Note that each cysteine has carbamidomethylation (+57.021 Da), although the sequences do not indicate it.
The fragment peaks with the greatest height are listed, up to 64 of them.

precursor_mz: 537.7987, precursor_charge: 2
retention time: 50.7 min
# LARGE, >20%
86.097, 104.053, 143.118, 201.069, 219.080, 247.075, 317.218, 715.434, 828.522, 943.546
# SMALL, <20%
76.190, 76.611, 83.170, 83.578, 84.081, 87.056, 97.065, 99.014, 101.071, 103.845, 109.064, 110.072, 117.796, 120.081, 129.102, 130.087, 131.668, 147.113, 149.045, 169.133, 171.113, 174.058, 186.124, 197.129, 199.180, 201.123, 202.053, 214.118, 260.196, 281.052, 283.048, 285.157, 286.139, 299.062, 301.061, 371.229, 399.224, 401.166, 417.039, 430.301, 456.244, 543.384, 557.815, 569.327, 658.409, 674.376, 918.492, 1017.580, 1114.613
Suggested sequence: MDIGDIIGIK [high]
Molecular formula: C47H83N11O15S | Calculated monoisotopic mass: 1073.5791 Da | Intensity explained: 69% | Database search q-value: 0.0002 | Taxon: Anaerostipes caccae | Order taken from the database: none
Identified fragments:
imm K-NH3: 84.08
imm L/I: 86.10
imm M: 104.05
y1-H2O: 129.10
y1-NH3: 130.09
int IG-CO: 143.12
y1: 147.11
int IG: 171.11
a2: 219.08
b2: 247.08
y2: 260.20
int DIG: 286.14
y3: 317.22
int IGDI: 399.22
int DIGD: 401.17
y4: 430.30
y5: 543.38
y6: 658.41
y7: 715.43
y8: 828.52
y9: 943.55

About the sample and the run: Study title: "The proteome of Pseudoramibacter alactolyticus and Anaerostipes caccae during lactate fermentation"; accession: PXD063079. The study covers Anaerostipes caccae and Pseudoramibacter alactolyticus. Recorded for this sample: material: cells; time: mid-exponential phase. Protein cleavage by trypsin. How were the spectra acquired? On Q Exactive, using HCD.